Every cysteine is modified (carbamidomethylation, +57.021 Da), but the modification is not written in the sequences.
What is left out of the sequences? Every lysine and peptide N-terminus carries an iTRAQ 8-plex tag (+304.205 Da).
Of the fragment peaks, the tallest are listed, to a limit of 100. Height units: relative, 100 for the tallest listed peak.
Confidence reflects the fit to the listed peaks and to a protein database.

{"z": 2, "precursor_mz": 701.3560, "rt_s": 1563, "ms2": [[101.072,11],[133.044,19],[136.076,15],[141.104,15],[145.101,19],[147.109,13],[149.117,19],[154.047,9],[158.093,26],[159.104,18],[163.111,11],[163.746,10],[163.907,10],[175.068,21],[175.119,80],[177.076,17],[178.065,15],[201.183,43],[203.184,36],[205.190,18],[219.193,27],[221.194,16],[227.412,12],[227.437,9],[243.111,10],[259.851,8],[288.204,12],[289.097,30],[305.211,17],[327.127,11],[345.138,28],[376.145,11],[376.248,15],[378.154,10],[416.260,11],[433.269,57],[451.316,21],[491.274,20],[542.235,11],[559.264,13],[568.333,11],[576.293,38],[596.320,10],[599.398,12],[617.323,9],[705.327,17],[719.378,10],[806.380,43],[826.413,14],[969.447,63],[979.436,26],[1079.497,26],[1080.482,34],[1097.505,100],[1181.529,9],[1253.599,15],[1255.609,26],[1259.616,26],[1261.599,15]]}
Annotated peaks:
y1 +R: 175.119
y2 +L: 288.204
y3 +Q: 416.260
y4 +C: 576.293
y5 +E: 705.327
y6 +T: 806.380
y7 +Y: 969.447
b1 +Q: 433.269
b4 +YTE: 826.413
y1-NH3: 158.093
y4-NH3: 559.264
b6-NH3: 1097.505
a2: 568.333
immonium Q: 101.072
immonium C(cam): 133.044
immonium Y: 136.076
tag ion: 305.211
Rank 1: QYTECQLR 99%
Elemental formula: C52[13C]7H96N17[15N]O19S
Theoretical neutral mass: 1400.7025 Da
Precursor error: -3.6 ppm
Backbone bonds with an ion: 7 of 7

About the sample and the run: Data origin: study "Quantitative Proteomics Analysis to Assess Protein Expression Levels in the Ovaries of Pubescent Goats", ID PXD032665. Taxonomy: Capra hircus. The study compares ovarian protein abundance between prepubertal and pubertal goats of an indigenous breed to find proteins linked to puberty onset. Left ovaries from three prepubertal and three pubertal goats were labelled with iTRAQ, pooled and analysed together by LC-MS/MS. Proteins were subjected to digestion with trypsin. Note that the instrument was Q Exactive HF.